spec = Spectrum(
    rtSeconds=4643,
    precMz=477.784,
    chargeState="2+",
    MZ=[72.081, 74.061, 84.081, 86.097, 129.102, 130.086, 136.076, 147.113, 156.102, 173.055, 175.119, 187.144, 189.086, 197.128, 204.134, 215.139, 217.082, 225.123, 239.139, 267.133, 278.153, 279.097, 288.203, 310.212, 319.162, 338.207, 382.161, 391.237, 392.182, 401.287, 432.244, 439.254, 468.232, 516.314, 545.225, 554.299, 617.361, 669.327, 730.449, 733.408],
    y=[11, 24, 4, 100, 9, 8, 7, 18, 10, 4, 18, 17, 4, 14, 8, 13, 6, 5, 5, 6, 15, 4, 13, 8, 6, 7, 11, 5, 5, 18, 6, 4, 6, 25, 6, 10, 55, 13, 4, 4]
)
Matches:
* [Gln->pyro-Glu]-QLITDIIR (prob. 99%)
Mods: cyclisation to pyroglutamate on the N-terminus | Monoisotopic mass: 953.5546 Da | From protein: K Homology domain-containing protein (PSYICH_LOCUS3491, A0A9P0CEI0) | Taxon: Psylliodes chrysocephalus | Order not fixed by the main ion series: Q1-L2
Labelled peaks: Imm-L/I (86.097), y5 (617.361), y4 (516.314), Imm-T (74.061), y3 (401.287), y1 (175.119), internal IT-CO (187.144), a2 (197.128), y2 (288.203), internal IT (215.139), a3 (310.212), b3 (338.207), internal TD (217.082), b2 (225.123), y6 (730.449), b4 (439.254), internal TD-CO (189.086)

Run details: Taxon: Psylliodes chrysocephalus. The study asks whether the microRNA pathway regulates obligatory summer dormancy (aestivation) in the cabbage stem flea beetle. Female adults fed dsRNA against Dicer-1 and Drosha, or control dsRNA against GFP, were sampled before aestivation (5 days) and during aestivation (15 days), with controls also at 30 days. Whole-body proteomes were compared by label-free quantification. Sample details: material: whole body, adult females (pool of 4). Digestion: trypsin. The peptide ions were fragmented by HCD; the mass spectrometer was Q Exactive.